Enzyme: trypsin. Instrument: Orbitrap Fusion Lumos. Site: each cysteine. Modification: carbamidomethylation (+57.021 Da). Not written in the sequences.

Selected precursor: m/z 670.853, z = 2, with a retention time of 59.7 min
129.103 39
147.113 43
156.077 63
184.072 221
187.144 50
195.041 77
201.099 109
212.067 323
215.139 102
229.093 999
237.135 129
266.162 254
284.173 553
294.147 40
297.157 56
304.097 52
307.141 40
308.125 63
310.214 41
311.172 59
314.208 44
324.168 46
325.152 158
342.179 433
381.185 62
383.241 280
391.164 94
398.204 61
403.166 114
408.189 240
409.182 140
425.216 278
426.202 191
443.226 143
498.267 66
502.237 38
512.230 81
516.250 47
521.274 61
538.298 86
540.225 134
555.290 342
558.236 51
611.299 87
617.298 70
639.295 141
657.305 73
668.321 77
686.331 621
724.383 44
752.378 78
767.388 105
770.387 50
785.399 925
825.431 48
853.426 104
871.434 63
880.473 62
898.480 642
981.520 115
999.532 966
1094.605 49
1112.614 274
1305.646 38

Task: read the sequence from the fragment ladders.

The precursor's neutral mass is 1339.691 Da, given m/z 670.853 and charge 2+.

Reading from the C-terminal end, the y series starts at water plus a proton (19.018):
y1 147.113: +128.095 = K
y2 284.173: +137.060 = H
y3 383.241: +99.068 = V
y4 498.267: +115.026 = D
y5 555.290: +57.023 = G
y6 686.331: +131.041 = M
y7 785.399: +99.068 = V
y8 898.480: +113.081 = L/I
y9 999.532: +101.052 = T
y10 1112.614: +113.082 = L/I
Taking the last y ion from MH+ leaves 228.08 = tentatively M + P, or N + N, order unknown

b ladder as read from the N-terminus, with a proton (1.007) as the base:
b2 229.093: +228.086 = tentatively M + P, or N + N, order unknown
b3 342.179: +113.086 = L/I
b4 443.226: +101.047 = T

Reading, N- to C-terminus: [228.086]LTLVMGDVHK (unresolved stretches are given as masses). Any L could be I.

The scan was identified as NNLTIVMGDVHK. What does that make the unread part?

NN accounts for the 228.086 gap (calc. 228.086).
The whole peptide comes to 1339.692 Da, against 1339.691 measured.

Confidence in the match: very strong
Peaks accounted for: y1-H2O 129.10, y1 147.11, int. LT-CO 187.14, a2 201.10, b2-NH3 212.07, int. LT 215.14, b2 229.09, int. VH 237.14, y2-H2O 266.16, y2 284.17, int. MGD 304.10, int. TIV 314.21, b3-H2O 324.17, b3-NH3 325.15, b3 342.18, y3 383.24, int. VMGD 403.17, int. GDVH 409.18, b4-H2O 425.22, b4-NH3 426.20, b4 443.23, y4 498.27, b5-H2O 538.30, y5 555.29, y6-H2O 668.32, y6 686.33, y7-H2O 767.39, y7 785.40, b8-H2O 825.43, y8-H2O 880.47, y8 898.48, y9-H2O 981.52, y9 999.53, y10-H2O 1094.61, y10 1112.61